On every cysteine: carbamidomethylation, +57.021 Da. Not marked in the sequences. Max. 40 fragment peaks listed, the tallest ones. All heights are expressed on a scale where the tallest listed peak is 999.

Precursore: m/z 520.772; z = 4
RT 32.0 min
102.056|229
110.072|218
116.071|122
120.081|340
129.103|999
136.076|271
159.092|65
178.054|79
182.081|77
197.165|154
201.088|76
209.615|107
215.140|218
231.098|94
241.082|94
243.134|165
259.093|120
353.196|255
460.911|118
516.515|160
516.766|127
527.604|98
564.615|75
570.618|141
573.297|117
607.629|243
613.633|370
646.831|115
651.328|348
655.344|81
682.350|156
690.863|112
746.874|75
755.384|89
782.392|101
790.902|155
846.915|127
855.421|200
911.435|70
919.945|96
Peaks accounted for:
m/z 102.056: imm E
m/z 120.081: imm F
m/z 201.088: int EA
m/z 215.140: int LE-CO
m/z 231.098: int EE-CO
m/z 241.082: int EE-H2O
m/z 243.134: int LE
m/z 259.093: int EE
m/z 353.196: y6 2+
m/z 460.911: y12 3+
m/z 516.515: prec-NH3 4+
m/z 516.766: prec-NH3 4+ iso1
m/z 527.604: y14 3+
m/z 570.618: y15 3+
m/z 573.297: y10-NH3 2+
m/z 613.633: y16 3+
m/z 646.831: y11-NH3 2+
m/z 651.328: y17 3+
m/z 655.344: y11 2+
m/z 690.863: y12 2+
m/z 746.874: y13-NH3 2+
m/z 755.384: y13 2+
m/z 782.392: y14-NH3 2+
m/z 790.902: y14 2+
m/z 846.915: y15-NH3 2+
m/z 855.421: y15 2+
m/z 911.435: y16-NH3 2+
m/z 919.945: y16 2+
Candidate: KLEEAEAFATREGRRMVS [very likely, 90%]
Mods: none
Molecular formula: C87H146N28O29S
Calculated mass: 2079.0531 Da
Share of listed intensity explained: 63%
Bonds covered: 8 of 17
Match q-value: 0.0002

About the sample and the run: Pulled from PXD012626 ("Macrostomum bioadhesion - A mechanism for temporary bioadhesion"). The sample analysed here came from Macrostomum lignano. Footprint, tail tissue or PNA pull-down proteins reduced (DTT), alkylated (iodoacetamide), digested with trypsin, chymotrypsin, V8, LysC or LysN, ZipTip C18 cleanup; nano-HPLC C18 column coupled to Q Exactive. Sample conditions: strain: DV1; material: tail tissue; extract: deglycosylated. Cleavage enzyme: Lys-N. Peptides were fragmented with HCD and the spectra were recorded on Q Exactive.